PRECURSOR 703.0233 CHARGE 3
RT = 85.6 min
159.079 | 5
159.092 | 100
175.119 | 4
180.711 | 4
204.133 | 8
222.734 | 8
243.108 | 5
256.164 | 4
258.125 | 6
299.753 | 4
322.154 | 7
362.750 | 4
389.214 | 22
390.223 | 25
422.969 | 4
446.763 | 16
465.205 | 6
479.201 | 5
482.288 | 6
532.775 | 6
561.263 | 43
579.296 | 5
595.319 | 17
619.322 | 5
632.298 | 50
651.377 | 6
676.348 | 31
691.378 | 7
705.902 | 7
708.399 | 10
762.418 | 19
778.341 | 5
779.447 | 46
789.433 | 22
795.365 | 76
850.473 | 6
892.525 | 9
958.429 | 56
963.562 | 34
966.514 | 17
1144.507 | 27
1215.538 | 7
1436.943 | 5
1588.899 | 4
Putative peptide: QNPAALLALAWYYAGDGQGK (99%)
Elemental formula: C97H143N25O28; Mass error: -2.5 ppm; Protein match: Glucose-6-phosphate isomerase (pgi, P52983); Species: Synechocystis sp.; Measured neutral mass: 2106.048 Da; Stretches of unproven order: Q1-N2, P3-L6, G15-D16, G17-Q18, G19-K20
Fragment assignments:
159.09: Imm-W
204.13: y2
243.11: b2
256.16: AAL internal
258.13: AW internal
322.15: b3-H2O
389.21: y4
465.21: b5-NH3
561.26: y6
595.32: b6
632.30: y7
691.38: b7-NH3
708.40: b7
762.42: b8-NH3
778.34: y8-NH3
779.45: b8
795.37: y8
892.53: b9
958.43: y9
963.56: b10
1144.51: y10
1215.54: y11

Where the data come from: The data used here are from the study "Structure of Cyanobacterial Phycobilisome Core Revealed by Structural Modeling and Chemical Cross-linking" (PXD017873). Origin (species): Synechocystis sp. PCC 6803 substr. GT-S. The study aims to model the structure of the cyanobacterial phycobilisome core and its coupling to the photosystems. Isolated phycobilisome core preparations were cross-linked with an isotope-coded cross-linker, and the cross-links were identified by mass spectrometry. The cross-link restraints were combined with homology modeling. Recorded for this sample: treatment: BS3 chemical cross-linking. Digested with trypsin. Measurements were performed with Q Exactive HF as the instrument.